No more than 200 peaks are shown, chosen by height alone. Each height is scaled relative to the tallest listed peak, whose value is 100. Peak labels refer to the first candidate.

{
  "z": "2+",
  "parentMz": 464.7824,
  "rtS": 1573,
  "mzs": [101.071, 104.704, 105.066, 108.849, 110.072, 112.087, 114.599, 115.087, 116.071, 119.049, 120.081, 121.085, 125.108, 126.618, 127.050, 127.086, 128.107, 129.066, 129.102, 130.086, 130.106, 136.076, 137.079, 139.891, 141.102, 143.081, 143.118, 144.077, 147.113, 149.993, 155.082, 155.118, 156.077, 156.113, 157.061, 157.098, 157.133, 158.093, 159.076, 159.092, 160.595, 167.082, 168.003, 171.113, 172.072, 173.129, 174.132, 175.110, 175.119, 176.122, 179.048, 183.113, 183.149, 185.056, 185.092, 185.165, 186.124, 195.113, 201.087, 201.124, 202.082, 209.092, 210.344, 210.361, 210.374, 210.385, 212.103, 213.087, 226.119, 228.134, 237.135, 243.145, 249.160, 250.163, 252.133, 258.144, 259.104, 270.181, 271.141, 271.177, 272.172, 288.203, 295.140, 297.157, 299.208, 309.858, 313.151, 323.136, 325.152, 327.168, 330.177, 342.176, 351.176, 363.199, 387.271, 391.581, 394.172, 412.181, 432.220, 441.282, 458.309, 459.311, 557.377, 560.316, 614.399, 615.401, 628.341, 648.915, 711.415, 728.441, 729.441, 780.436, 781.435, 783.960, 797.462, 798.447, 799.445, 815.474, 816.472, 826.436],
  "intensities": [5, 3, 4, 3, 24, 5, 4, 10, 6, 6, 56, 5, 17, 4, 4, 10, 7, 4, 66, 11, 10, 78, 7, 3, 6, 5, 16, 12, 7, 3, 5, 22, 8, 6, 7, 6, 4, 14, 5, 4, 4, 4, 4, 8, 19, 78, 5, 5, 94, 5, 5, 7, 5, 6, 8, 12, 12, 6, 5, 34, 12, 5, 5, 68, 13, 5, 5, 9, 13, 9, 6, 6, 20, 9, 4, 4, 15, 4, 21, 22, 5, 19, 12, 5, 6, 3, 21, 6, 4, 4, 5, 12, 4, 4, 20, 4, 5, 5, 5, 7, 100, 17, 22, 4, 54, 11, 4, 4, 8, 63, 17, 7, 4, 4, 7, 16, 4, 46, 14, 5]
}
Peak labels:
175.119	y(1) +R
288.203	y(2) +I
387.271	y(3) +V
458.309	y(4) +A
557.377	y(5) +V
614.399	y(6) +G
728.441	y(7) +N
815.474	y(8) +S
201.124	b(2) +LS
158.093	y(1)-NH3
271.177	y(2)-NH3
441.282	y(4)-NH3
711.415	y(7)-NH3
797.462	y(8)-H2O
798.447	y(8)-NH3
183.113	b(2)-H2O
297.157	b(3)-H2O
173.129	a(2)
129.102	int. GV-CO
143.118	int. VA-CO
144.077	int. NG-CO
157.098	int. GV
171.113	int. VA
172.072	int. NG
202.082	int. SN
228.134	int. GVA
259.104	int. SNG
270.181	int. VAV
271.141	int. NGV
342.176	int. NGVA
112.087	immonium R-NH3
130.106	int. GV-CO isotope
174.132	a(2) isotope
176.122	y(1) isotope
459.311	y(4) isotope
615.401	y(6) isotope
729.441	y(7) isotope
799.445	y(8)-NH3 isotope
816.472	y(8) isotope
Best candidate: LSNGVAVIR
P(correct): 99%
PTMs: none
Elemental formula: C40H73N13O12
Calculated mass: 927.5502 Da
Explained intensity: 56%
Backbone bonds with an ion: 8 of 8
Neutral mass: 927.550 Da

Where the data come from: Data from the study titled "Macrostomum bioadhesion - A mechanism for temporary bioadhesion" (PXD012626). The sample was sourced from Macrostomum lignano. Proteins were subjected to digestion with trypsin. For these measurements the instrument was Q Exactive and fragmentation was done by HCD.